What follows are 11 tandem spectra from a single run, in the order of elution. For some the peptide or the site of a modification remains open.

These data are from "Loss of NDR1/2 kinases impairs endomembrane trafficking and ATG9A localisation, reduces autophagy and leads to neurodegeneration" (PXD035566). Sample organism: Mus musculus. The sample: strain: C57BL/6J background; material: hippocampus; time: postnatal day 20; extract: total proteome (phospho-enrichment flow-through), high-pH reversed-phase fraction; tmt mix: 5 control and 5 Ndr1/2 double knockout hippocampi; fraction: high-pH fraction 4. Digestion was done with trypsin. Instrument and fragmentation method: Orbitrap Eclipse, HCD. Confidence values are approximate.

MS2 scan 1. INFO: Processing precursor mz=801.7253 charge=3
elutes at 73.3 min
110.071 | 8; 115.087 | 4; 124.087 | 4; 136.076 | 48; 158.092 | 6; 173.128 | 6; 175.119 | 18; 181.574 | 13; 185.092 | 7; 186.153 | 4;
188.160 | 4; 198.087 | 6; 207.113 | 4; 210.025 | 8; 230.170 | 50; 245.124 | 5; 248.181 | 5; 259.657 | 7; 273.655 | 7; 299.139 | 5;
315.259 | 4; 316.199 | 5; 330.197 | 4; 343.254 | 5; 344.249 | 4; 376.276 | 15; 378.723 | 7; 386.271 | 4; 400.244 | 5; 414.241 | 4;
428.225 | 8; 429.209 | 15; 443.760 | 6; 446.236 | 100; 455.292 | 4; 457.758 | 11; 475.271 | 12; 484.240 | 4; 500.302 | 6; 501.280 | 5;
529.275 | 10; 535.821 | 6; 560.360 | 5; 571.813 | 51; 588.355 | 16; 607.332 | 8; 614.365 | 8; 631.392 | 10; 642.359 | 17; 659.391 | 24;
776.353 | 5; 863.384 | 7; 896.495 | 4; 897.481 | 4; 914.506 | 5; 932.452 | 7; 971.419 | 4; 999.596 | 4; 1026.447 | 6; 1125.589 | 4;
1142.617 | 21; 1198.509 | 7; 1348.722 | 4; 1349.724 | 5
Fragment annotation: 175.119 -> y1 +R | 446.236 -> y4 +PSS | 776.353 -> y7 +SQD | 863.384 -> y8 +S | 1026.447 -> y9 +Y | 386.271 -> b1 +[+229.1629]-R | 273.655 -> b2++ +C[+57.0215] | 659.391 -> b3 +I | 330.197 -> b3++ | 378.723 -> b4++ +P | 414.241 -> b5++ +A | 914.506 -> b6 +S | 457.758 -> b6++ | 1142.617 -> b8 +LD | 571.813 -> b8++ | 607.332 -> b9++ +A | 158.092 -> y1-NH3 | 245.124 -> y2-NH3 | 428.225 -> y4-H2O | 429.209 -> y4-NH3 | 529.275 -> b2-NH3 | 642.359 -> b3-NH3 | 896.495 -> b6-H2O | 897.481 -> b6-NH3 | 1125.589 -> b8-NH3 | 631.392 -> a3 | 185.092 -> PS internal | 484.240 -> PASLD internal | 136.076 -> imm(Y) | 230.170 -> cleaved tag
Sequence: [+229.1629]-RC[+57.0215]IPASLDAYYSSQDPSSR isolated at M+1
Match confidence: 0.99
Modifications: a TMT 6/10/11-plex tag on the N-terminus and carbamidomethylation on C2; Calculated monoisotopic mass: 2401.1535 Da; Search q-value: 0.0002

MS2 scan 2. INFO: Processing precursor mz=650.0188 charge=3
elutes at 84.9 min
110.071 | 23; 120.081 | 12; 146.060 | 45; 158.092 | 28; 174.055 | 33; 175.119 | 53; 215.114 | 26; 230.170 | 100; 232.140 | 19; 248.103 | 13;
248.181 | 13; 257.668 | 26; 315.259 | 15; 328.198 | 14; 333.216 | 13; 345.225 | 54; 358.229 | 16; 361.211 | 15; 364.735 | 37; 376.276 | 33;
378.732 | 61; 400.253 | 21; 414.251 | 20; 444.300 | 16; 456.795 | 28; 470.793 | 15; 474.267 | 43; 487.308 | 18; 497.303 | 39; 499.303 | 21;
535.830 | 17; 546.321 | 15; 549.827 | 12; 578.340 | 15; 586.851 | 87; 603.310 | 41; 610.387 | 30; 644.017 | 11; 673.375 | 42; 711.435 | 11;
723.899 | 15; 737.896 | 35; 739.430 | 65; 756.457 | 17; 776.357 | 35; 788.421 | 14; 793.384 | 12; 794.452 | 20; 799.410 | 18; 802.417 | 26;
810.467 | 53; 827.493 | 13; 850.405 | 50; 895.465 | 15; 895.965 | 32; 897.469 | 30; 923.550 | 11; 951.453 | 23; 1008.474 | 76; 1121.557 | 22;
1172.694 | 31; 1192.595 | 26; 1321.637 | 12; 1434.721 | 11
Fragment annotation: 175.119 -> y1 +R | 232.140 -> y2 +G | 345.225 -> y3 +L | 474.267 -> y4 +E | 603.310 -> y5 +E | 793.384 -> y6 +W[+3.9949] | 850.405 -> y7 +G | 951.453 -> y8 +T | 1008.474 -> y9 +G | 1121.557 -> y10 +L | 1192.595 -> y11 +A | 1321.637 -> y12 +E | 1434.721 -> y13 +L | 358.229 -> b1 +[+229.1629]-Q | 257.668 -> b2++ +R | 756.457 -> b4 +LE | 378.732 -> b4++ | 827.493 -> b5 +A | 414.251 -> b5++ | 470.793 -> b6++ +L | 499.303 -> b7++ +G | 549.827 -> b8++ +T | 578.340 -> b9++ +G | 673.375 -> b10++ +W[+3.9949] | 737.896 -> b11++ +E | 802.417 -> b12++ +E | 158.092 -> y1-NH3 | 215.114 -> y2-NH3 | 328.198 -> y3-NH3 | 776.357 -> y6-NH3 | 497.303 -> b2-NH3 | 610.387 -> b3-NH3 | 739.430 -> b4-NH3 | 810.467 -> b5-NH3 | 923.550 -> b6-NH3 | 644.017 -> parent-H2O+++ | 248.103 -> GW[+3.9949] internal | 230.170 -> cleaved tag
Sequence: [+229.1629]-QRLEALGTGW[+3.9949]EELGR
Match confidence: 0.90
Modifications: a TMT 6/10/11-plex tag on the N-terminus and oxidation to kynurenine on W10; Calculated monoisotopic mass: 1947.0377 Da; Mass error: -1.6 ppm; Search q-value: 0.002

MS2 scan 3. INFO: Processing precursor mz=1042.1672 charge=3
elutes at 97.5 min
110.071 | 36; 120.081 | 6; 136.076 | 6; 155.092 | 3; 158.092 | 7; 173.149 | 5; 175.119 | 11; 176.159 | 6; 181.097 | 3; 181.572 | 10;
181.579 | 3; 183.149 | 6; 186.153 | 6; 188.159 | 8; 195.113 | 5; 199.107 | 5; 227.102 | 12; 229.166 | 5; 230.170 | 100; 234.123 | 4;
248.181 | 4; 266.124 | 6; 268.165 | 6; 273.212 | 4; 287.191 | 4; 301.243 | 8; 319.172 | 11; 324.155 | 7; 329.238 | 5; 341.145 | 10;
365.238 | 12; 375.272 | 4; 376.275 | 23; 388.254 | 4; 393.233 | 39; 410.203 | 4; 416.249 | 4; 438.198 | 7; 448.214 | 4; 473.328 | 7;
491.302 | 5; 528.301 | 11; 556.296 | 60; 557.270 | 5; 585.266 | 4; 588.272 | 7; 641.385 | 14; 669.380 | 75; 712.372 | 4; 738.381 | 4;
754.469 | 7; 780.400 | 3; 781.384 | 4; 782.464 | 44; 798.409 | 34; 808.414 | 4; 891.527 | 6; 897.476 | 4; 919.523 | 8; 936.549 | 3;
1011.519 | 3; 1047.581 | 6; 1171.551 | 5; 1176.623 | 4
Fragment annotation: 175.119 -> y1 +R | 319.172 -> y3 +SG | 448.214 -> y4 +E | 393.233 -> b1 +[+229.1629]-Y | 556.296 -> b2 +Y | 669.380 -> b3 +L | 782.464 -> b4 +I | 919.523 -> b5 +H | 1047.581 -> b6 +Q | 1176.623 -> b7 +E | 158.092 -> y1-NH3 | 588.272 -> y6-CH4SO | 897.476 -> y9-CH4SO | 1011.519 -> y10-CH4SO | 798.409 -> b11-H2O++ | 1171.551 -> b17-NH3++ | 365.238 -> a1 | 528.301 -> a2 | 641.385 -> a3 | 754.469 -> a4 | 891.527 -> a5 | 195.113 -> PP internal | 199.107 -> EP-CO internal | 227.102 -> EP internal | 266.124 -> HQ internal | 268.165 -> PLG internal | 324.155 -> EPP internal | 341.145 -> PEN internal | 438.198 -> PPEN internal | 585.266 -> PPENF internal | 110.071 -> imm(H) | 120.081 -> imm(F) | 136.076 -> imm(Y) | 230.170 -> cleaved tag
Sequence: [+229.1629]-YYLIHQEPPENFQC[+57.0215]NVPLGM[+15.9949]ESGR isolated at M+1
Match confidence: 0.80

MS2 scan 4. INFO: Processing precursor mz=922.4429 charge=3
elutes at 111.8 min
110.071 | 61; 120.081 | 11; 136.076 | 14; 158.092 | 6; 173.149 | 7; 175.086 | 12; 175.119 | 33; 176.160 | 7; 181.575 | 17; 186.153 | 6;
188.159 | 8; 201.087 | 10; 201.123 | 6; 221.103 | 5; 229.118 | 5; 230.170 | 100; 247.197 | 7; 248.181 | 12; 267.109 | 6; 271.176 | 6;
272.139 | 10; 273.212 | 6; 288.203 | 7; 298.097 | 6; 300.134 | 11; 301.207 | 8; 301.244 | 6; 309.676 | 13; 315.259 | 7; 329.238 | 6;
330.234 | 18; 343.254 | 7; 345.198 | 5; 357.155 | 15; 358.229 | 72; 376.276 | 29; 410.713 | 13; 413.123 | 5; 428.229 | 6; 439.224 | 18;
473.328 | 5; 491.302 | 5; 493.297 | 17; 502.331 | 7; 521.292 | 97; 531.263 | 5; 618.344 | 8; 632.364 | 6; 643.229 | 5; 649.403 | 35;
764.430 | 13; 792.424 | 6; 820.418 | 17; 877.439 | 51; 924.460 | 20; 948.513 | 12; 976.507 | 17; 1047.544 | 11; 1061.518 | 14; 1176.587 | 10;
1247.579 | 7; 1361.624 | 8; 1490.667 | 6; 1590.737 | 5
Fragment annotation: 175.119 -> y1 +R | 288.203 -> y2 +L | 502.331 -> y4 +TI | 649.403 -> y5 +F | 764.430 -> y6 +D | 924.460 -> y7 +C[+57.0215] | 1061.518 -> y8 +H | 531.263 -> y8++ | 1247.579 -> y10 +GE | 1361.624 -> y11 +N | 1490.667 -> y12 +E | 358.229 -> b1 +[+229.1629]-Q | 521.292 -> b2 +Y | 618.344 -> b3 +P | 820.418 -> b4 +W[+15.9949] | 877.439 -> b5 +G | 976.507 -> b6 +V | 1047.544 -> b7 +A | 1176.587 -> b8 +E | 158.092 -> y1-NH3 | 271.176 -> y2-NH3 | 330.234 -> a1 | 493.297 -> a2 | 792.424 -> a4 | 948.513 -> a6 | 201.087 -> AE internal | 201.123 -> EV-CO internal | 229.118 -> EV internal | 267.109 -> EH internal | 272.139 -> PW[+15.9949]-CO internal | 298.097 -> HC[+57.0215] internal | 300.134 -> PW[+15.9949] internal | 357.155 -> PW[+15.9949]G internal | 413.123 -> HC[+57.0215]D internal | 110.071 -> imm(H) | 120.081 -> imm(F) | 136.076 -> imm(Y) | 230.170 -> cleaved tag
Sequence: [+229.1629]-QYPW[+15.9949]GVAEVENGEHC[+57.0215]DFTILR
Match confidence: 0.90
Modifications: a TMT 6/10/11-plex tag on the N-terminus, oxidation on W4 and carbamidomethylation on C15; Calculated monoisotopic mass: 2764.3118 Da; Mass error: -1.8 ppm; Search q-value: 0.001

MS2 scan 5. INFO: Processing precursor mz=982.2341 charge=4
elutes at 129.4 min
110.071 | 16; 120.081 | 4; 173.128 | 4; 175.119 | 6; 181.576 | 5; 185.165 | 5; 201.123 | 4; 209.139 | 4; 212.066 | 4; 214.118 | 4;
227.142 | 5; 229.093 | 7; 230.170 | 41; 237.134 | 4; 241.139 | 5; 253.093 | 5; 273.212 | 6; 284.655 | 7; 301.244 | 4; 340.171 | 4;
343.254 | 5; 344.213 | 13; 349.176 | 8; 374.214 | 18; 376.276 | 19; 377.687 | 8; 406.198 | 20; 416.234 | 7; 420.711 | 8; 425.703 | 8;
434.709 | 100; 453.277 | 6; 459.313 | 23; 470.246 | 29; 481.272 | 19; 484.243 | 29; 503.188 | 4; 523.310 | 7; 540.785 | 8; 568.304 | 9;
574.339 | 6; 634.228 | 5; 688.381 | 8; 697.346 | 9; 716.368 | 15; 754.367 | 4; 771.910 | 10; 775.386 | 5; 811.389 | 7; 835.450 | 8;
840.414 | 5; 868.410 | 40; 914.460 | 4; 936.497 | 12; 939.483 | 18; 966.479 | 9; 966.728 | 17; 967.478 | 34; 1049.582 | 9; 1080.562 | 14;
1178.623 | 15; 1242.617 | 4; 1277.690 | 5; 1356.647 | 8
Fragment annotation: 376.276 -> y1 +K[+229.1629] | 523.310 -> y2 +M[+15.9949] | 1242.617 -> y8 | 344.213 -> b1 +[+229.1629]-N | 481.272 -> b2 +H | 241.139 -> b2++ | 568.304 -> b3 +S | 284.655 -> b3++ | 697.346 -> b4 +E | 349.176 -> b4++ | 754.367 -> b5 +G | 377.687 -> b5++ | 811.389 -> b6 +G | 406.198 -> b6++ | 868.410 -> b7 +G | 434.709 -> b7++ | 967.478 -> b8 +V | 484.243 -> b8++ | 1080.562 -> b9 +I | 540.785 -> b9++ | 459.313 -> y2-CH4SO | 574.339 -> y3-CH4SO | 688.381 -> y4-CH4SO | 835.450 -> y5-CH4SO | 936.497 -> y6-CH4SO | 1049.582 -> y7-CH4SO | 1178.623 -> y8-CH4SO | 1277.690 -> y9-CH4SO | 340.171 -> b4-H2O++ | 425.703 -> b7-H2O++ | 453.277 -> a2 | 840.414 -> a7 | 939.483 -> a8 | 173.128 -> SI-CO internal | 201.123 -> SI internal | 209.139 -> HV-CO internal | 214.118 -> VN internal | 229.093 -> NN internal | 237.134 -> HV internal | 253.093 -> DH internal | 503.188 -> SYDH internal | 110.071 -> imm(H) | 120.081 -> imm(F) | 230.170 -> cleaved tag
Sequence: [+229.1629]-NHSEGGGVIVNNTESILMSYDHVELTFNDM[+15.9949]K[+229.1629] isolated at M+1
Match confidence: 0.90
Modifications: a TMT 6/10/11-plex tag on the N-terminus, oxidation on M30 and a TMT 6/10/11-plex tag on K31; Calculated monoisotopic mass: 3923.9075 Da; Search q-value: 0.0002

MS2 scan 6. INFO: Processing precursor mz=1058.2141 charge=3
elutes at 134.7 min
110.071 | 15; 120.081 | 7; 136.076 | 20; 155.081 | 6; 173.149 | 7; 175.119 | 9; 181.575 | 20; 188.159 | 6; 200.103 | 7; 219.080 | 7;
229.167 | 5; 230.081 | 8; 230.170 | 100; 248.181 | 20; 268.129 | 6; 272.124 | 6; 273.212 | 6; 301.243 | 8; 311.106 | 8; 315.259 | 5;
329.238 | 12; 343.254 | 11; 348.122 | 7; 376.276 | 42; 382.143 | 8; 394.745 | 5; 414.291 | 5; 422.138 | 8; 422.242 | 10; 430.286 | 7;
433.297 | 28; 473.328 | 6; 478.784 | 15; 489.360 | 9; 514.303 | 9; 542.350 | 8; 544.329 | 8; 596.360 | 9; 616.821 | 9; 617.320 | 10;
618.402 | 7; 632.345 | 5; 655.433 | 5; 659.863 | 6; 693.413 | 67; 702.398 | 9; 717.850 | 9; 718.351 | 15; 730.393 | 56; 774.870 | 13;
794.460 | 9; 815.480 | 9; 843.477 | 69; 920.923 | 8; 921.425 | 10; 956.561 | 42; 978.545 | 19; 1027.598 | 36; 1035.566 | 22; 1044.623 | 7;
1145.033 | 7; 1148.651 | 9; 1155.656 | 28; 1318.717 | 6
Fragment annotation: 376.276 -> y1 +K[+229.1629] | 433.297 -> y2 +G | 596.360 -> y3 +Y | 693.413 -> y4 +P | 794.460 -> y5 +T | 978.545 -> y7 +PS | 1035.566 -> y8 +G | 1148.651 -> y9 +L | 329.238 -> b1 +[+229.1629]-V | 430.286 -> b2 +T | 544.329 -> b3 +N | 730.393 -> b5 +GE | 843.477 -> b6 +L | 956.561 -> b7 +L | 1027.598 -> b8 +A | 1155.656 -> b9 +Q | 1318.717 -> b10 +Y | 301.243 -> a1 | 702.398 -> a5 | 815.480 -> a6 | 155.081 -> GP internal | 200.103 -> AQ internal | 219.080 -> M[+15.9949]A internal | 272.124 -> AEA internal | 311.106 -> YM[+15.9949] internal | 348.122 -> M[+15.9949]AE internal | 382.143 -> YM[+15.9949]A internal | 136.076 -> imm(Y) | 230.170 -> cleaved tag
Sequence: [+229.1629]-VTNGELLAQYM[+15.9949]AEAASELGPSTPYGK[+229.1629] isolated at M+1
Match confidence: 0.99
Modifications: a TMT 6/10/11-plex tag on the N-terminus, oxidation on M11 and a TMT 6/10/11-plex tag on K26; Calculated monoisotopic mass: 3170.6211 Da; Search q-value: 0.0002

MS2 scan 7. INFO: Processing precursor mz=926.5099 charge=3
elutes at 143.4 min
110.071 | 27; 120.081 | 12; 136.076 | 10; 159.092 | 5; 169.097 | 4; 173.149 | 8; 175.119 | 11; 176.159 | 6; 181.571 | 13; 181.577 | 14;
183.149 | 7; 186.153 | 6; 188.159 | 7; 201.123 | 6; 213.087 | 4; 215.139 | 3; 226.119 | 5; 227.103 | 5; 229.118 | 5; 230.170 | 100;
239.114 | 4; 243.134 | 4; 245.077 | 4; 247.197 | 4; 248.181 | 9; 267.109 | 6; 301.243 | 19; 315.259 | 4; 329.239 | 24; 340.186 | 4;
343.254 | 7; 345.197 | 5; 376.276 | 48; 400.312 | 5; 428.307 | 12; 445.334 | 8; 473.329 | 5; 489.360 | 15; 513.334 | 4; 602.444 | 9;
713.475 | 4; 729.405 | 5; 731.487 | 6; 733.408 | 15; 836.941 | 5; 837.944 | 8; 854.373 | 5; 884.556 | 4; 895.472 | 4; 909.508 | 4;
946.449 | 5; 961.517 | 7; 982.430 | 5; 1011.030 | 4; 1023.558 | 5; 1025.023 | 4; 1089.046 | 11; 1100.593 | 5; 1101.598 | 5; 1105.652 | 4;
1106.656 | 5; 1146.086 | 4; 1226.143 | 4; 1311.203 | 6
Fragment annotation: 376.276 -> y1 +K[+229.1629] | 489.360 -> y2 +L | 602.444 -> y3 +L | 731.487 -> y4 +E | 1105.652 -> y7 +C[+57.0215]TL | 329.239 -> b1 +[+229.1629]-V | 428.307 -> b2 +V | 733.408 -> b4 +W[+3.9949]D | 961.517 -> b6 +LD | 836.941 -> b12++ | 713.475 -> y4-H2O | 1100.593 -> b7-NH3 | 301.243 -> a1 | 400.312 -> a2 | 340.186 -> PLE internal | 159.092 -> imm(W) | 230.170 -> cleaved tag | 1101.598 -> b7-NH3 iso1 | 1106.656 -> y7 iso1
Sequence: [+229.1629]-VVW[+3.9949]DLDRPLETDC[+57.0215]TLELLK[+229.1629]
Match confidence: 0.85
Modifications: a TMT 6/10/11-plex tag on the N-terminus, oxidation to kynurenine on W3, carbamidomethylation on C13 and a TMT 6/10/11-plex tag on K19; Calculated monoisotopic mass: 2776.5087 Da; Mass error: -0.3 ppm; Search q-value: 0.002

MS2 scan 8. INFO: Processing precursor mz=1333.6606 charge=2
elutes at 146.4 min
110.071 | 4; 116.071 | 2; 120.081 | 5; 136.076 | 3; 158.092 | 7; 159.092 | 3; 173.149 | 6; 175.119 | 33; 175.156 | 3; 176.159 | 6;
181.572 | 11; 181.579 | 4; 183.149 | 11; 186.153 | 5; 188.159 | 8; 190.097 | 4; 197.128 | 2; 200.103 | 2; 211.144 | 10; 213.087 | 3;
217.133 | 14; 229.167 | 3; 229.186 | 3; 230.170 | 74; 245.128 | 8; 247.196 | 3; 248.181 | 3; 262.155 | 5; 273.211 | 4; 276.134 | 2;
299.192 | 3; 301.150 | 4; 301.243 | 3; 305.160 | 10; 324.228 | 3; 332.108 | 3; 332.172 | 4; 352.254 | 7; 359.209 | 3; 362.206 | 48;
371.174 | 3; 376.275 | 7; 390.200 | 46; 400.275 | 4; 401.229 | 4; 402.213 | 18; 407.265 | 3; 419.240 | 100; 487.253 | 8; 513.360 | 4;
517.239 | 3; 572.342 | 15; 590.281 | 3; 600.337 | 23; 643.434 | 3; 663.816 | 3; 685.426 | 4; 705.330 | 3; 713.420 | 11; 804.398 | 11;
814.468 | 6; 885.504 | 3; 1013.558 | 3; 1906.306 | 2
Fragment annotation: 175.119 -> y1 +R | 419.240 -> y3 +PF | 705.330 -> y6 +GND | 804.398 -> y7 +V | 390.200 -> b1 +[+229.1629]-C[+57.0215] | 487.253 -> b2 +P | 600.337 -> b3 +L | 713.420 -> b4 +L | 814.468 -> b5 +T | 885.504 -> b6 +A | 1013.558 -> b7 +Q | 158.092 -> y1-NH3 | 305.160 -> y2-NH3 | 401.229 -> y3-H2O | 402.213 -> y3-NH3 | 517.239 -> y4-NH3 | 362.206 -> a1 | 572.342 -> a3 | 685.426 -> a4 | 183.149 -> PL-CO internal | 200.103 -> AQ internal | 211.144 -> PL internal | 213.087 -> DP internal | 217.133 -> PF-CO internal | 245.128 -> PF internal | 276.134 -> QF internal | 301.150 -> TAQ internal | 324.228 -> PLL internal | 332.108 -> SED internal | 120.081 -> imm(F) | 230.170 -> cleaved tag
Sequence: [+229.1629]-C[+57.0215]PLLTAQFLEQSEDVGNDPFR isolated at M+1
Match confidence: 0.99
Modifications: a TMT 6/10/11-plex tag on the N-terminus and carbamidomethylation on C1; Calculated monoisotopic mass: 2664.3057 Da; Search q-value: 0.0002

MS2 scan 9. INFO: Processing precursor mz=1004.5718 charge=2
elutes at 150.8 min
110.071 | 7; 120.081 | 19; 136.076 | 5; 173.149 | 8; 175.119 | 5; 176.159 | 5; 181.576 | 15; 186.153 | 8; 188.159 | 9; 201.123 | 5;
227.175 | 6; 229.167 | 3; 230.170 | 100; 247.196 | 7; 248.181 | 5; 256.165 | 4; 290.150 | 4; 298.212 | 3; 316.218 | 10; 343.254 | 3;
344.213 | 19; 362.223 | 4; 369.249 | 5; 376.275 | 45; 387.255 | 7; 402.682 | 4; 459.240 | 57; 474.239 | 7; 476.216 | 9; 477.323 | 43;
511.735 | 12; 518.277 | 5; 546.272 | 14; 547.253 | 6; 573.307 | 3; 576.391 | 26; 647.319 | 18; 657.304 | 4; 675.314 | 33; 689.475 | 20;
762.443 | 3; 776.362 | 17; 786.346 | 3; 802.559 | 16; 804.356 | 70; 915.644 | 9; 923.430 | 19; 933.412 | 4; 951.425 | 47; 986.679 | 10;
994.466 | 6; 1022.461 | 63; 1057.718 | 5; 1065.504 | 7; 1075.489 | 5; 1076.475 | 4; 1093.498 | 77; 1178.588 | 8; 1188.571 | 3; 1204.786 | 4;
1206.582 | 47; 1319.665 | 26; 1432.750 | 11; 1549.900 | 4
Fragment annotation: 376.275 -> y1 +K[+229.1629] | 477.323 -> y2 +T | 576.391 -> y3 +V | 689.475 -> y4 +L | 802.559 -> y5 +L | 915.644 -> y6 +L | 986.679 -> y7 +A | 1057.718 -> y8 +A | 1204.786 -> y9 +F | 1549.900 -> y12 +SEQ[+0.9840] | 344.213 -> b1 +[+229.1629]-N | 459.240 -> b2 +D | 546.272 -> b3 +S | 675.314 -> b4 +E | 804.356 -> b5 +Q[+0.9840] | 951.425 -> b6 +F | 1022.461 -> b7 +A | 1093.498 -> b8 +A | 1206.582 -> b9 +L | 1319.665 -> b10 +L | 1432.750 -> b11 +L | 657.304 -> b4-H2O | 786.346 -> b5-H2O | 933.412 -> b6-H2O | 1075.489 -> b8-H2O | 1076.475 -> b8-NH3 | 1188.571 -> b9-H2O | 316.218 -> a1 | 518.277 -> a3 | 647.319 -> a4 | 776.362 -> a5 | 923.430 -> a6 | 994.466 -> a7 | 1065.504 -> a8 | 1178.588 -> a9 | 201.123 -> VT internal | 227.175 -> LL internal | 256.165 -> AAL internal | 290.150 -> FAA internal | 298.212 -> ALL internal | 369.249 -> AALL internal | 120.081 -> imm(F) | 230.170 -> cleaved tag
Sequence: [+229.1629]-NDSEQ[+0.9840]FAALLLVTK[+229.1629]
Match confidence: 0.99
Modifications: a TMT 6/10/11-plex tag on the N-terminus, deamidation on Q5 and a TMT 6/10/11-plex tag on K14; Calculated monoisotopic mass: 2007.1294 Da; Mass error: -0.2 ppm; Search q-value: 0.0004

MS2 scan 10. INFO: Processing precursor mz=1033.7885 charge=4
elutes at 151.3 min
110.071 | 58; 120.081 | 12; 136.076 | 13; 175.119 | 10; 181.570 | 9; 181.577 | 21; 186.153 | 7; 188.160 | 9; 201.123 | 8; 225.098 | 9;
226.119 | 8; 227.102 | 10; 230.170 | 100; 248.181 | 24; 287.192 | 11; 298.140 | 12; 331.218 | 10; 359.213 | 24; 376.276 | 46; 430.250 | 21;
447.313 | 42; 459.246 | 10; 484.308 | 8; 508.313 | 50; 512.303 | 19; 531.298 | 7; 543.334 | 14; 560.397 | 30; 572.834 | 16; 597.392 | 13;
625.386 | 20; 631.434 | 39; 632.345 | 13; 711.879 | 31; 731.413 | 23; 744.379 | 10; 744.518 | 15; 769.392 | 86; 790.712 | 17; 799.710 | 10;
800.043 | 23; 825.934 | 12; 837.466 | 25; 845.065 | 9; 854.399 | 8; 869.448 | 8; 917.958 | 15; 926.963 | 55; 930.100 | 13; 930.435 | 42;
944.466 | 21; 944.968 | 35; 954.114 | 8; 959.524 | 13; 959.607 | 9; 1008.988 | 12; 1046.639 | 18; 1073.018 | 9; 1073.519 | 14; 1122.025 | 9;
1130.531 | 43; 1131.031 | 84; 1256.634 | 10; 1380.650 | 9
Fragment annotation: 376.276 -> y1 +K[+229.1629] | 447.313 -> y2 +A | 560.397 -> y3 +L | 631.434 -> y4 +A | 744.518 -> y5 +L | 959.607 -> y7 +SQ | 1046.639 -> y8 +S | 287.192 -> b1 +[+229.1629]-G | 512.303 -> b3 +PQ | 625.386 -> b4 +L | 837.466 -> b6 +PD | 944.466 -> b15++ | 1008.988 -> b16++ +E | 1073.018 -> b17++ +Q | 1130.531 -> b18++ +D | 799.710 -> b19+++ +H | 930.100 -> b22+++ +YLD | 1122.025 -> b18-NH3++ | 484.308 -> a3 | 597.392 -> a4 | 110.071 -> imm(H) | 120.081 -> imm(F) | 136.076 -> imm(Y) | 230.170 -> cleaved tag | 800.043 -> b19+++ iso1 | 930.435 -> b22+++ iso1 | 944.968 -> b15++ iso1 | 1073.519 -> b17++ iso1 | 1131.031 -> b18++ iso1
Sequence: [+229.1629]-GPQLPDFERESLSSDEQDHYLDALLSSQLALAK[+229.1629] isolated at M+1
Match confidence: 0.99
Modifications: a TMT 6/10/11-plex tag on the N-terminus and a TMT 6/10/11-plex tag on K33; Calculated monoisotopic mass: 4130.1214 Da; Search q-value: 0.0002

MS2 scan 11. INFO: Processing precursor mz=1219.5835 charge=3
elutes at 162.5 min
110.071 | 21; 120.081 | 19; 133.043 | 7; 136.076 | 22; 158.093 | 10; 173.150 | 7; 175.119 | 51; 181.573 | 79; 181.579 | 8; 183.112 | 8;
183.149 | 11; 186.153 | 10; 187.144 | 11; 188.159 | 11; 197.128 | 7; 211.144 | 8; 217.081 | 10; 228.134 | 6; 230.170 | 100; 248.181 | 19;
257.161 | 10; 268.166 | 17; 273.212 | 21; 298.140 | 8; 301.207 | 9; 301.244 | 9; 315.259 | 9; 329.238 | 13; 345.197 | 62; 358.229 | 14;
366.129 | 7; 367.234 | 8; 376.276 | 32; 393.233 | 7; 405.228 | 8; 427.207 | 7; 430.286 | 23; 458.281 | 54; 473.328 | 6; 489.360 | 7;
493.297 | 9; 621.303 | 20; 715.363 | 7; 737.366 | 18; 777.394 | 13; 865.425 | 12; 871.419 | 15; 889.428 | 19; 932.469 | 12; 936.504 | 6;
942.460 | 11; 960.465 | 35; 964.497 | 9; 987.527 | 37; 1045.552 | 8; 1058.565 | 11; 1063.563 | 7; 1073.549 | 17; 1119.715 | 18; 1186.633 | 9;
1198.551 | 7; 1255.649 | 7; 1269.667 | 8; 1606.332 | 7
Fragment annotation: 175.119 -> y1 +R | 405.228 -> y3 +MV | 621.303 -> y5 +SE | 777.394 -> y7 +GV | 987.527 -> y9 +PL | 1058.565 -> y10 +A | 345.197 -> b1 +[+229.1629]-D | 458.281 -> b2 +I | 715.363 -> b4 +PC[+57.0215] | 889.428 -> b6 +SS | 960.465 -> b7 +A | 1073.549 -> b8 +L | 1186.633 -> b9 +L | 158.093 -> y1-NH3 | 257.161 -> y2-NH3 | 1255.649 -> y12-CH4SO | 871.419 -> b6-H2O | 942.460 -> b7-H2O | 1269.667 -> b10-H2O | 430.286 -> a2 | 932.469 -> a7 | 1045.552 -> a8 | 183.149 -> IP-CO internal | 211.144 -> IP internal | 217.081 -> SE internal | 268.166 -> PLG internal | 367.234 -> PLGV internal | 120.081 -> imm(F) | 133.043 -> imm(C(cam)) | 230.170 -> cleaved tag
Sequence: [+229.1629]-DIPC[+57.0215]SSALLTIDDNFC[+57.0215]GLDM[+15.9949]NAPLGVSEMVR isolated at M+1
Match confidence: 0.90
Modifications: a TMT 6/10/11-plex tag on the N-terminus, carbamidomethylation on C4, carbamidomethylation on C16 and oxidation on M20; Calculated monoisotopic mass: 3654.7241 Da; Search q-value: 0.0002